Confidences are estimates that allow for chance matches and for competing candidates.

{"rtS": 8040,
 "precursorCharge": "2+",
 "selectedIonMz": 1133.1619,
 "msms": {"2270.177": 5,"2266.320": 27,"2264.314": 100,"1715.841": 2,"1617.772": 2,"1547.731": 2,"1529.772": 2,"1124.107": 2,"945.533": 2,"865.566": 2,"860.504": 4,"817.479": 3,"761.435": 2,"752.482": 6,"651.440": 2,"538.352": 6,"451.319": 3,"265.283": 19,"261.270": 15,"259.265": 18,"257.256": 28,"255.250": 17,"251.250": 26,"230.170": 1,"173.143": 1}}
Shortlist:
1) (tmtpro)-ILDDVPVGTSPTTTLK(tmtpro)	60%
Fragment ions: 451.319 y1, 761.435 b4, 860.504 b5

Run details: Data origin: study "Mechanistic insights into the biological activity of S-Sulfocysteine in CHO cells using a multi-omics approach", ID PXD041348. The sample originates from Cricetulus griseus. Sample conditions: run type: fraction series; strain: CHO-K1 GS; material: cells; extract: tryptic peptides, high pH reversed-phase fraction; fraction: fraction 3. The protease used was trypsin. The instrument was timsTOF Pro.